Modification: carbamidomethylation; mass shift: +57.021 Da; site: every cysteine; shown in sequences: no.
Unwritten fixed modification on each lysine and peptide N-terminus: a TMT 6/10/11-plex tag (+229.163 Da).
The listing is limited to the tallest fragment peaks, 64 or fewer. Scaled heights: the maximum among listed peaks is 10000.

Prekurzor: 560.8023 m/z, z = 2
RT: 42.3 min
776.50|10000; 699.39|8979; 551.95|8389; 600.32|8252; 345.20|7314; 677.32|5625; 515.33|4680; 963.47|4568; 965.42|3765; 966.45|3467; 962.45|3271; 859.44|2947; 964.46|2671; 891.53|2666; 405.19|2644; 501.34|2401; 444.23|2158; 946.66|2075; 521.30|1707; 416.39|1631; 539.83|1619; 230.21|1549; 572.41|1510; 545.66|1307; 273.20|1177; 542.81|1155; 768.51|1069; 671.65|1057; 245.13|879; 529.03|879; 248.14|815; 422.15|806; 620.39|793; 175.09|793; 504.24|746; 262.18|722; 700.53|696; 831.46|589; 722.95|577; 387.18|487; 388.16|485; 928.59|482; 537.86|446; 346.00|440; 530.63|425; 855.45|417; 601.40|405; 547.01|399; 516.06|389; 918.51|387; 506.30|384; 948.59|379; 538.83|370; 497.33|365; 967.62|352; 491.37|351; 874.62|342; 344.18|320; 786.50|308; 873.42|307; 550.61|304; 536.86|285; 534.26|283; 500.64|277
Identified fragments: y1 at 175.09, y2-NH3 at 245.13, y2 at 262.18, b1 at 345.20, y3-NH3 at 405.19, a2 at 416.39, y3 at 422.15, b2 at 444.23, b3 at 501.34, y4-NH3 at 504.24, y4 at 521.30, precursor-H2O^2 at 551.95, b4 at 600.32, b4 13C at 601.40, y5 at 620.39, y6 at 677.32, b5 at 699.39, b5 13C at 700.53, y7 at 776.50, a6 at 831.46, b6 at 859.44, a7 at 918.51, b7-H2O at 928.59
Best match: DVGVVCSR
Probability: 99%
Molecular formula: C43[13C]4H82N13[15N]O15S
Precursor error: -0.8 ppm
Intensity explained: 59%
Bonds covered: 7 of 7
Protein: Scavenger receptor cysteine-rich type 1 protein M130 (CD163, Q86VB7)
Protein positions: 572-579
Order not fixed by the main ion series: none

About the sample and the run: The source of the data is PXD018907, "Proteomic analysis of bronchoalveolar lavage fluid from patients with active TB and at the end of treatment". The origin of the sample is Homo sapiens. Experimental condition: material: bronchoalveolar lavage fluid supernatant; mixed groups: active TB pretreatment and end of treatment in one TMT set; extract: albumin and IgG depleted, C18 StageTip fractionated peptides; fraction: fraction 3. Enzyme: trypsin. Acquisition details: instrument Orbitrap Fusion Lumos, fragmentation CID. Fragment m/z values are accurate only to about 0.5.